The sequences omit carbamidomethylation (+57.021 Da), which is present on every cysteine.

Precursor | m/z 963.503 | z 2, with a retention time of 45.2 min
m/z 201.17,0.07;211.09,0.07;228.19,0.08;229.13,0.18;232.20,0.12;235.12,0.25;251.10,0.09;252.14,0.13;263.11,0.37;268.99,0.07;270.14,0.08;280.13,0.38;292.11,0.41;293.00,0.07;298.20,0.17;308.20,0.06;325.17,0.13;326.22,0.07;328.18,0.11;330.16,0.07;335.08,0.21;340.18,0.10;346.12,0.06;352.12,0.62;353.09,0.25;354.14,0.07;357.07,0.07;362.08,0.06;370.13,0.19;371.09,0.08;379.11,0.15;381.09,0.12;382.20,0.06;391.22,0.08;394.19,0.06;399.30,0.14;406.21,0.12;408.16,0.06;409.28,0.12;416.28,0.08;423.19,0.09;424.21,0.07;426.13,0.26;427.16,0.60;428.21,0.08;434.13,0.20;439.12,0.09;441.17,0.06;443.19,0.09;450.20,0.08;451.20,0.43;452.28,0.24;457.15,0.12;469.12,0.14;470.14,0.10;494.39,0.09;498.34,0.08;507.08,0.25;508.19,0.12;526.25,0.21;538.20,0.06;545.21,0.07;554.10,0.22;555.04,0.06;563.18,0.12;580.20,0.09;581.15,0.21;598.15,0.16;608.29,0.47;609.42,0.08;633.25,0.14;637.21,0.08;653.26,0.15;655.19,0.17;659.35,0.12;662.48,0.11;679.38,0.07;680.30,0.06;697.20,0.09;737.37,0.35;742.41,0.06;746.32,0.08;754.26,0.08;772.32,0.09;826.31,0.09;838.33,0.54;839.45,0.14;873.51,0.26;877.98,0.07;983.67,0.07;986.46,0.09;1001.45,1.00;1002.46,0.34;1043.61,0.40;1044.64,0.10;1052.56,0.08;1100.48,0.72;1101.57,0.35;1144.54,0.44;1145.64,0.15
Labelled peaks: a2 = 235.12, b2 = 263.11, y3-NH3 = 399.30, b3-H2O = 408.16, y3 = 416.28, b3 = 426.13, a4 = 526.25, y4 = 545.21, b4 = 554.10, b4 M+1 = 555.04, b5 = 653.26, y5 = 659.35, a6 = 754.26, y6 = 772.32, y7 = 873.51, y8 = 986.46, y9 = 1043.61, y9 M+1 = 1044.64, y10 = 1144.54, y10 M+1 = 1145.64
Ranking:
  DFYQVETGITLNEIKR - highly likely, 90%
Mods: none; Calculated monoisotopic mass: 1924.9894 Da; Matched intensity: 21%; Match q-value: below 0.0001; From protein: 2-isopropylmalate synthase (leuA, P94565); Residues: 252-267; Observed mass: 1924.991 Da; Order taken from the database: D1-F2, I14-R16

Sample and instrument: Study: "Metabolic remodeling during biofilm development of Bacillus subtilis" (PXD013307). The sample was prepared from Bacillus subtilis subsp. subtilis NCIB 3610 = ATCC 6051 = DSM 10. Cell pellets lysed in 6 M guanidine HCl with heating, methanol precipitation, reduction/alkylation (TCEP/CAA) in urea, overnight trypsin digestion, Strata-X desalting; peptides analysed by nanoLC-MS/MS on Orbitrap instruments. Digest: trypsin. The spectra were recorded with HCD fragmentation. Fragment masses are of low resolution, good to about 0.5 m/z.